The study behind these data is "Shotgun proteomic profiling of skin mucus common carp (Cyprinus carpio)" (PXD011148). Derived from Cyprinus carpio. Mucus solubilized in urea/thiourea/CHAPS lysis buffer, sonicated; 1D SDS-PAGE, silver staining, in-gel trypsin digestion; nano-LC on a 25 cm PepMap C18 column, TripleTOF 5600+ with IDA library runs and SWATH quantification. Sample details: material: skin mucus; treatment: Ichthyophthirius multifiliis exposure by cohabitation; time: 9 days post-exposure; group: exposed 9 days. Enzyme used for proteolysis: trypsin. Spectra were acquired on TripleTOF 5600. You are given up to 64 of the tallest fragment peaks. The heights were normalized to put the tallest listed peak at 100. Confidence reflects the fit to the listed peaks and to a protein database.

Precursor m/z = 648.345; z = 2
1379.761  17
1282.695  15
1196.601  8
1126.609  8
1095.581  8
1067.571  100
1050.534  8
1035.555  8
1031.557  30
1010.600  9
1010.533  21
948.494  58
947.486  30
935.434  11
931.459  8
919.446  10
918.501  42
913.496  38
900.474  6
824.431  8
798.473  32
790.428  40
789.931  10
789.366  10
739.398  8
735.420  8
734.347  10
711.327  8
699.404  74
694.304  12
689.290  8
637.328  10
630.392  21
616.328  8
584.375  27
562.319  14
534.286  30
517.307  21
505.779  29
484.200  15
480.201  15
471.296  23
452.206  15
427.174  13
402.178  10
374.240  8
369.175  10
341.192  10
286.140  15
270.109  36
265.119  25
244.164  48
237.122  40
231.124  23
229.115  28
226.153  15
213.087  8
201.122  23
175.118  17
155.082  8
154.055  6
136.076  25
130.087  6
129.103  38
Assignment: VEGPDVDLNLPK
Posterior probability: 50%
Next best: VEGPDVDINLPK (50%)
Marked peaks for the leading candidate:
y1-H2O+: 129.103
y1-NH3+: 130.087
internal GP: 155.082
a2+: 201.122
internal PD: 213.087
y2-H2O+: 226.153
b2+: 229.115
y2+: 244.164
internal GPD: 270.109
b3+: 286.140
internal GPDV: 369.175
y4+: 471.296
b5-H2O+: 480.201
y9++: 505.779
y10++: 534.286
y5+: 584.375
b7-H2O+: 694.304
y6+: 699.404
y7+: 798.473
y8+: 913.496
y9+: 1010.533
y10-NH3+: 1050.534
y10+: 1067.571
y11+: 1196.601